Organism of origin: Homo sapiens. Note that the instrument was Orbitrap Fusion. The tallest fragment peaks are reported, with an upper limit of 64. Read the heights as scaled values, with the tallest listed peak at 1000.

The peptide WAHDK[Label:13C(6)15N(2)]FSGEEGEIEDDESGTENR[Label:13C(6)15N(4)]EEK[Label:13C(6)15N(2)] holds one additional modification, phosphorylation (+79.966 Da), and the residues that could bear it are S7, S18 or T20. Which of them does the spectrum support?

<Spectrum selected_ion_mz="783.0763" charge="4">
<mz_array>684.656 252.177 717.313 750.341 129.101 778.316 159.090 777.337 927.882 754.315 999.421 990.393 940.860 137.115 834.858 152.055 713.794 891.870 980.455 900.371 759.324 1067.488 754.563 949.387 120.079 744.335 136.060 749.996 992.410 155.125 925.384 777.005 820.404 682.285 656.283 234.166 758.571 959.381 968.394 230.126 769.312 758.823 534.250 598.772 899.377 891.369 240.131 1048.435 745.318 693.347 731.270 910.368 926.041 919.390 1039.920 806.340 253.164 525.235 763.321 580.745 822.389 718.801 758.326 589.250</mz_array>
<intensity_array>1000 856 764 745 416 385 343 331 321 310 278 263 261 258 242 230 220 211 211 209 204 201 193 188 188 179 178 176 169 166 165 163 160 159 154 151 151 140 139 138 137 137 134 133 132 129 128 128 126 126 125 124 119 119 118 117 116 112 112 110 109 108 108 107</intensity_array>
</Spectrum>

ion(s): y_13++ at 778.316, y_14++ at 834.858 and y_16++ at 927.882 | fits: S7 | does not fit: S18. On the basis of y_13++ at 778.316, y_14++ at 834.858 and y_16++ at 927.882, the site that fits is S7, not T20. Result: site S7, WAHDK[Label:13C(6)15N(2)]FS[Phospho]GEEGEIEDDESGTENR[Label:13C(6)15N(4)]EEK[Label:13C(6)15N(2)].

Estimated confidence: 0.99
Fragment assignments: 120.079 -> imm F; 137.115 -> y_1-H2O+; 155.125 -> y_1+; 159.090 -> imm W; 230.126 -> a_2+; 525.235 -> y_9-H2O++; 534.250 -> y_9++; 589.250 -> b_10-H3PO4++; 598.772 -> y_10++; 656.283 -> y_11++; 682.285 -> b_12-H3PO4++; 693.347 -> y_5+; 713.794 -> y_12++; 731.270 -> b_12++; 758.571 -> precursor-H3PO4++++; 758.823 -> precursor-H3PO4++++ isotope; 769.312 -> y_13-H2O++; 778.316 -> y_13++; 822.389 -> y_6+; 834.858 -> y_14++; 899.377 -> y_15++; 919.390 -> y_16-NH3++; 927.882 -> y_16++; 980.455 -> y_8+; 992.410 -> y_17++; 1067.488 -> y_9+